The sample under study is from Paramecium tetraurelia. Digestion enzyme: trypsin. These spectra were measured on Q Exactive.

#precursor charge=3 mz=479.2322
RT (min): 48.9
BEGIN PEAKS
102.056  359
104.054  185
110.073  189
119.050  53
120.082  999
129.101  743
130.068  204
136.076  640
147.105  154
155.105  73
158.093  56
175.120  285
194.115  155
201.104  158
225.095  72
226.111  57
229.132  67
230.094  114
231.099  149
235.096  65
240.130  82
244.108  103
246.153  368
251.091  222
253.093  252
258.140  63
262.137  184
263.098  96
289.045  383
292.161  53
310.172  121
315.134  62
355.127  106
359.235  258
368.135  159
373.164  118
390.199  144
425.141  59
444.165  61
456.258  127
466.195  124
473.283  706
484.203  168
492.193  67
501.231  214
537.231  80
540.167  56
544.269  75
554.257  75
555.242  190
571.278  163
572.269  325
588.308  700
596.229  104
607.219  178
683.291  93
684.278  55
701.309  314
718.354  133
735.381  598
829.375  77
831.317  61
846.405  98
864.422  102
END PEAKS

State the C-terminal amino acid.
Arginine, symbol R.

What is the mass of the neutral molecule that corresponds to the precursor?
1434.675 Da, calculated as (m/z − 1.00728) × 3.

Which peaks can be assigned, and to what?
{"175.120": "y1 +R", "246.153": "y2 +A", "359.235": "y3 +L", "473.283": "y4 +N", "588.308": "y5 +D", "735.381": "y6 +F", "864.422": "y7 +E", "258.140": "b2 +KE", "501.231": "b4 +DQ", "572.269": "b5 +A", "701.309": "b6 +E", "158.093": "y1-NH3", "229.132": "y2-NH3", "456.258": "y4-NH3", "571.278": "y5-NH3", "718.354": "y6-NH3", "846.405": "y7-H2O", "240.130": "b2-H2O", "484.203": "b4-NH3", "554.257": "b5-H2O", "555.242": "b5-NH3", "683.291": "b6-H2O", "684.278": "b6-NH3", "544.269": "a5", "102.056": "Imm-E", "120.082": "Imm-F"}

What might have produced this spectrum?
KEDQAEFDNLAR
Probability correct: 99%